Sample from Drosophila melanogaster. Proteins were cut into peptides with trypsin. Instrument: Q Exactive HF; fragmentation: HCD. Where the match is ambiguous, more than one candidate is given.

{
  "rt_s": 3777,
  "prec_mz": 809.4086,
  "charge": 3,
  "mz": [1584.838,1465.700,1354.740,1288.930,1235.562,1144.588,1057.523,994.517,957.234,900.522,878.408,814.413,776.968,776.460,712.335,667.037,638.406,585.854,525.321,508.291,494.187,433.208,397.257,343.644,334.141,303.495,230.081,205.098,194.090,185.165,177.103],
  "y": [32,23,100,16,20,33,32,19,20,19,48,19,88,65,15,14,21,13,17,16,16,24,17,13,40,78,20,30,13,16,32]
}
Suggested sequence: GFEVVYM[Oxidation]TEPIDEYVIQHLK - 0.90
Molecular formula: C112H168N24O34S
Precursor error: +6.8 ppm
Explained intensity: 41%
From protein: Heat shock protein 83 (Hsp83, P02828)
Location: 500-519
Organism: Drosophila melanogaster
Neutral mass: 2425.204 Da
Order taken from the database: G1-F2, V5-M7, T8-E9, P10-I11, D12-E13, Y14-V15, H18-K20
Annotation: 397.26 -> y3 | 525.32 -> y4 | 638.41 -> y5 | 900.52 -> y7 | 1144.59 -> y9 | 1354.74 -> y11 | 1584.84 -> y13 | 205.10 -> b2 | 334.14 -> b3 | 433.21 -> b4 | 508.29 -> y4-NH3 | 177.10 -> a2